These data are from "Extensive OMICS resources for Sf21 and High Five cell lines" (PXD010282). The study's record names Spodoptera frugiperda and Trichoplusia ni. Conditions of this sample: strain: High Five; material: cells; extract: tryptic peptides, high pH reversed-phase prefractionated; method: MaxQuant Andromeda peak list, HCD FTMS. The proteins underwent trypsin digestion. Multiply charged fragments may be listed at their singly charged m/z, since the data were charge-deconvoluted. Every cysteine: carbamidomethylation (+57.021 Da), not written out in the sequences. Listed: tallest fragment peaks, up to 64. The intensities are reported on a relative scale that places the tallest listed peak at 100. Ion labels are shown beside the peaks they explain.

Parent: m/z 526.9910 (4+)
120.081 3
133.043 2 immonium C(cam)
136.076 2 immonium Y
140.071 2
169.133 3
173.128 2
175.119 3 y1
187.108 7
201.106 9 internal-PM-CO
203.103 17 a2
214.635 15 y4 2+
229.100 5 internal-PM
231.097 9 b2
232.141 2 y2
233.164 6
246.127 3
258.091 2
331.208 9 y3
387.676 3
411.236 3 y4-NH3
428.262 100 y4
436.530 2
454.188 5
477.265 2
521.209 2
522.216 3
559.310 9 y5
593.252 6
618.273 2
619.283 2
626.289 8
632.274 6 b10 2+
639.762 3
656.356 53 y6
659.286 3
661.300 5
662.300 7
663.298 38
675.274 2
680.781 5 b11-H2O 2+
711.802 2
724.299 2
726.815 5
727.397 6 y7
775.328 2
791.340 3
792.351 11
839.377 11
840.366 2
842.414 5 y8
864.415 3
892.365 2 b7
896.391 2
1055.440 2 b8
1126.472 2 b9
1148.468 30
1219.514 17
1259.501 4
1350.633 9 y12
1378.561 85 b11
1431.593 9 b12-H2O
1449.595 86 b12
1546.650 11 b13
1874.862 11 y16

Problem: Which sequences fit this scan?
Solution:
1. TECLNHHYAHDAPMPVGR, firm, 99%

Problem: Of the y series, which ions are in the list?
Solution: y1, y2, y3, y4, y5, y6, y7, y8, y12 and y16.

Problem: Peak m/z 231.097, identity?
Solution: The peak at m/z 231.097 is assigned to b2, which represents the first 2 residues (TE), charge 1+.

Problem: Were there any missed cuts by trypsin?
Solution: No site was missed.